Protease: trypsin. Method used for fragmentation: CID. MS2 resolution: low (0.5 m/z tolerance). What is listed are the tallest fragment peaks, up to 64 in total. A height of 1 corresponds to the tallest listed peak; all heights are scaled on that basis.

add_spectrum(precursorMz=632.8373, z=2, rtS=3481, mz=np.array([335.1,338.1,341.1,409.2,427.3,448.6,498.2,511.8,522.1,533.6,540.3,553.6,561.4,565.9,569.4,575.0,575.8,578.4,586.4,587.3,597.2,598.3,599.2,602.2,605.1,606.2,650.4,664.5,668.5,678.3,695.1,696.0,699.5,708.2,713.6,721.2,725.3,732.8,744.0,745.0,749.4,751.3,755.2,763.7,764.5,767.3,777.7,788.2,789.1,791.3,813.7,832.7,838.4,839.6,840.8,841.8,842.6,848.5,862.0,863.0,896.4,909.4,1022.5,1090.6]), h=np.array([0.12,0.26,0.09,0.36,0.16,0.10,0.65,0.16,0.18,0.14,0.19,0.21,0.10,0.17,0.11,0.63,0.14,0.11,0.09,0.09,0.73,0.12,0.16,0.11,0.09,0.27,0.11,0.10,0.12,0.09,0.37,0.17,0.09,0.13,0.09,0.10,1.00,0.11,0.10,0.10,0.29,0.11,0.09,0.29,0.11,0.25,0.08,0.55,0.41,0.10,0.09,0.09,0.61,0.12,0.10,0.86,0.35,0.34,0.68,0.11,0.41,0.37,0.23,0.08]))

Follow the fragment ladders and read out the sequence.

The precursor ion (m/z 632.8373, charge 2+) has a neutral mass of 1263.660 Da.

y ladder (C-terminus first), start = water + proton (19.018):
y2 335.1: +316.1 = a gap, perhaps C(+57.02) + R
y3 498.2: +163.1 = Y
y4 597.2: +99.0 = V
y5 725.3: +128.1 = K/Q
y6 838.4: +113.1 = L/I
y7 909.4: +71.0 = A
y8 1022.5: +113.1 = L/I
MH+ - last y ion: 242.2 = a gap, perhaps E + L/I, or K/Q + N

b series, read from the N-terminus, starting from a proton (1.007):
b? 427.3: +426.3 = residues left unassigned
b? 540.3: +113.0 = L/I
b? 668.5: +128.2 = K/Q
b? 1090.6: +422.1 = residues left unassigned
End of the b ladder to MH+ - H2O: 156.1 = R

Joining the ladders at b 1090.6 and y 335.1: 160.0 = C(+57.02)

So far the sequence reads <242.2>LAL(K/Q)VYC[+57.0215]R, with masses in place of the unread parts. Read L as L or I.

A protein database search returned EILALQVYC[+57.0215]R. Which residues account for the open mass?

242.2 Da is EI, whose residues add up to 242.127.
The whole peptide comes to 1263.665 Da, against 1263.660 measured.

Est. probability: 0.99
Marked peaks:
y5 725.3
y4 597.2
y3 498.2
y6 838.4
y7 909.4
b4-18 409.2
b7-18 749.4
b3-18 338.1
y8 1022.5
b5 540.3
y8^2+ 511.8
b4 427.3
y2 335.1
b6 668.5
y4 M+1 598.3
y6 M+1 839.6
b6-18 650.4
b9 1090.6